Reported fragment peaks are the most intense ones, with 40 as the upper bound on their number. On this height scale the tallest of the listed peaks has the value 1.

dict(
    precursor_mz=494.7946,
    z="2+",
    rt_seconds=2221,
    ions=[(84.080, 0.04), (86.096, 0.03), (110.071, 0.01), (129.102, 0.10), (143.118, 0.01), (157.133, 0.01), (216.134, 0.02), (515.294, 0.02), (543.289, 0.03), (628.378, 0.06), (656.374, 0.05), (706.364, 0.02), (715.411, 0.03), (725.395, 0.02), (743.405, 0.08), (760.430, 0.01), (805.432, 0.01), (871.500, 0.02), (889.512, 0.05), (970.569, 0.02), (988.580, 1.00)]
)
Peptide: GLRESISKV, highly likely
Molecular formula: C42H77N13O14 | Mass error: +3.4 ppm | Explained intensity: 84% | Bond coverage: 4 of 8 | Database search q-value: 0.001 | From protein: Importin-9 (IPO9, Q96P70) | Location: 116-124 | Species: Homo sapiens | Neutral mass: 987.575 Da | Order not fixed by the main ion series: G1-S5
Marked peaks:
imm(K-NH3)	84.080
imm(L/I)	86.096
a2	143.118
a5	515.294
b5	543.289
a6	628.378
b6	656.374
a7	715.411
b7-H2O	725.395
b7	743.405
b8	871.500
p	988.580

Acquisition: The sample was prepared from Homo sapiens. Recorded for this sample: run type: fraction series; strain: SK-N-MC expressing HLA-A*02:01; material: cells; health: Ewing sarcoma; treatment: untreated; extract: HLA class I peptides (bb7.2 immunoprecipitation); fraction: 5. Note that the peptides were measured with no protease digestion. Instrument | Orbitrap Fusion.